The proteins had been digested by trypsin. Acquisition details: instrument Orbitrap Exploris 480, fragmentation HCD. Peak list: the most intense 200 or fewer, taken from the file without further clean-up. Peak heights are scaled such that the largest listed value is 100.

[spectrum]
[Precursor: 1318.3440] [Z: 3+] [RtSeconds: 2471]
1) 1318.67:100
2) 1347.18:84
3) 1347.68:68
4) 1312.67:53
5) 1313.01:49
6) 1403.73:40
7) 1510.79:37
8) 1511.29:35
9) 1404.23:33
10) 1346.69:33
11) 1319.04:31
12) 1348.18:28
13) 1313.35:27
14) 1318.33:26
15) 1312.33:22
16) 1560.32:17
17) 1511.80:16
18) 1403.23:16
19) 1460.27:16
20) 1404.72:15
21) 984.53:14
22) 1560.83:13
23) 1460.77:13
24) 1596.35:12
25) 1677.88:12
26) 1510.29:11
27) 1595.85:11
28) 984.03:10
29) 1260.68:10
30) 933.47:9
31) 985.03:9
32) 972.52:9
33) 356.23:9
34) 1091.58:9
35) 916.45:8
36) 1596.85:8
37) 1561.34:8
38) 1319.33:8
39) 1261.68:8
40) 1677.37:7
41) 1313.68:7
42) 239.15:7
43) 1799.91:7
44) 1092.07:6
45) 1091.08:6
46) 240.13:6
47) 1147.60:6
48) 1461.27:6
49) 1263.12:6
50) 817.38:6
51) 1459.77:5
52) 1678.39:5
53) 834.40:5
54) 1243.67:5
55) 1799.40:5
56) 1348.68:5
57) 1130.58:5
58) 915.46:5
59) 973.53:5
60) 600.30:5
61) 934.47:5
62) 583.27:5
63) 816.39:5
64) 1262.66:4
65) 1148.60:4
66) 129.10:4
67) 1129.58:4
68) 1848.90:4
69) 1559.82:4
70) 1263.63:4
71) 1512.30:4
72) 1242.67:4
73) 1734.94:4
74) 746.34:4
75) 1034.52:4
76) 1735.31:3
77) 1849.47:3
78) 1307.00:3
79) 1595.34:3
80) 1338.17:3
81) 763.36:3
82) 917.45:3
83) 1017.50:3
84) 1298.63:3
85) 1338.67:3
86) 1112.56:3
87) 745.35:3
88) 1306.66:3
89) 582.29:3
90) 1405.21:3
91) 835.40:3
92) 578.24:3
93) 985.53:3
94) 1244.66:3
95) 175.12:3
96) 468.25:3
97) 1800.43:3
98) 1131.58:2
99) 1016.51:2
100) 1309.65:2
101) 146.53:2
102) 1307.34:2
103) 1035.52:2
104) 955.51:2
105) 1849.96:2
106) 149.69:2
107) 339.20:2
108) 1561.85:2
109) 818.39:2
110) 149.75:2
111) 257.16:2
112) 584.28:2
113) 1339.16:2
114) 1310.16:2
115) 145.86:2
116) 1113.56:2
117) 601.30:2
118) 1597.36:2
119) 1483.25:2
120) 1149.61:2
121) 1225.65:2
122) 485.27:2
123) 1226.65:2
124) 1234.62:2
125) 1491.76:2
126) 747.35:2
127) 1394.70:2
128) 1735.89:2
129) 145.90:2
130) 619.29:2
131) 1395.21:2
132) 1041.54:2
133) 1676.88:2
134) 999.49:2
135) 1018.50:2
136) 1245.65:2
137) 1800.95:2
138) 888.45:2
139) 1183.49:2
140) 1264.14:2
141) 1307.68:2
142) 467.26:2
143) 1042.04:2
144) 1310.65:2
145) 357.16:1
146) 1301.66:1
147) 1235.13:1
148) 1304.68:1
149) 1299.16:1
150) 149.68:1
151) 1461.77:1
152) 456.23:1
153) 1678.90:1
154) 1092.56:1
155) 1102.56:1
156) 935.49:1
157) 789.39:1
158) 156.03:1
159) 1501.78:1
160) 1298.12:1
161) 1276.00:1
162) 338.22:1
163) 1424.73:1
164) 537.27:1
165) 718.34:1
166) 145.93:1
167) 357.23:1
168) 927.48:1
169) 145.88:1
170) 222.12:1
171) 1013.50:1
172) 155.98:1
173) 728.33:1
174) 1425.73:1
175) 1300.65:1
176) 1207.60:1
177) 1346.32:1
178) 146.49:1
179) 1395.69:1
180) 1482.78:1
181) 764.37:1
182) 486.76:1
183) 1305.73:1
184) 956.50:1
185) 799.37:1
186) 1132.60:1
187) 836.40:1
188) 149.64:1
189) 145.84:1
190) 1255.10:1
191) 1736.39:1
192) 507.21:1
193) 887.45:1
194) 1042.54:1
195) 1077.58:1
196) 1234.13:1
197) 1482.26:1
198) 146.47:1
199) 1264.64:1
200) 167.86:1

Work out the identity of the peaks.
175.12,y1
239.15,b2-H2O
240.13,b2-NH3
257.16,b2
338.22,b3-H2O
339.20,b3-NH3
356.23,b3
357.23,b3 isotope
467.26,b4-H2O
468.25,b4-NH3
485.27,b4
486.76,y9++
507.21,int. VEDY
582.29,b5-H2O
583.27,b5-NH3
584.28,b5-NH3 isotope
600.30,b5
601.30,b5 isotope
745.35,b6-H2O
746.34,b6-NH3
747.35,b6-NH3 isotope
763.36,b6
764.37,b6 isotope
816.39,b7-H2O
817.38,b7-NH3
818.39,b7-NH3 isotope
834.40,b7
835.40,b7 isotope
915.46,b8-H2O
916.45,b8-NH3
917.45,b8-NH3 isotope
927.48,y16++
933.47,b8
934.47,b8 isotope
955.51,y9-NH3
972.52,y9
973.53,y9 isotope
984.03,y17++
984.53,y17++ isotope
985.03,y17++ 2nd isotope
985.53,y17++ 3rd isotope
1016.51,b9-H2O
1017.50,b9-NH3
1034.52,b9
1035.52,b9 isotope
1041.54,y18++
1042.04,y18++ isotope
1042.54,y18++ 2nd isotope
1091.08,y19++
1091.58,y19++ isotope
1129.58,b10-H2O
1130.58,b10-NH3
1131.58,b10-NH3 isotope
1147.60,b10
1148.60,b10 isotope
1149.61,b10 2nd isotope
1234.62,y22++
1242.67,b11-H2O
1243.67,b11-NH3
1260.68,b11
1261.68,b11 isotope
1263.12,y23++
1263.63,y23++ isotope
1264.14,y23++ 2nd isotope
1264.64,y23++ 3rd isotope
1298.63,y24++
1312.33,p-H2O+++
1312.67,p-H2O+++ isotope
1313.01,p-H2O+++ 2nd isotope
1313.35,p-H2O+++ 3rd isotope
1338.17,y25-H2O++
1338.67,y25-H2O++ isotope
1347.18,y25++
1347.68,y25++ isotope
1348.18,y25++ 2nd isotope
1348.68,y25++ 3rd isotope
1394.70,y26-H2O++
1395.21,y26-H2O++ isotope
1403.73,y26++
1404.23,y26++ isotope
1404.72,y26++ 2nd isotope
1460.27,y27++
1460.77,y27++ isotope
1461.27,y27++ 2nd isotope
1461.77,y27++ 3rd isotope
1482.26,b27-H2O++
1482.78,b27-H2O++ isotope
1501.78,y28-H2O++
1510.79,y28++
1511.29,y28++ isotope
1511.80,y28++ 2nd isotope
1512.30,y28++ 3rd isotope
1560.32,y29++
1560.83,y29++ isotope
1561.34,y29++ 2nd isotope
1561.85,y29++ 3rd isotope
1595.85,y30++
1596.35,y30++ isotope
1596.85,y30++ 2nd isotope
1597.36,y30++ 3rd isotope
1677.37,y31++
1799.40,y33++
1799.91,y33++ isotope
1800.43,y33++ 2nd isotope
1848.90,y34++

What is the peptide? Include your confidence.
QKVEDYAVTILPAGGN(+0.98)DVDLYQRTFSVPPGFQSALR
Conf.: 0.90

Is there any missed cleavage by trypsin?
Yes; the enzyme missed 2, after K2 and R23.

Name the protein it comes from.
Type II and III secretion system protein (Amuc_1098, B2UR39), residues 402 to 437.

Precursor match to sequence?
m/z calculated: 1318.3408. Resulting error: +2.4 ppm.

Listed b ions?
b2, b3, b4, b5, b6, b7, b8, b9, b10 and b11.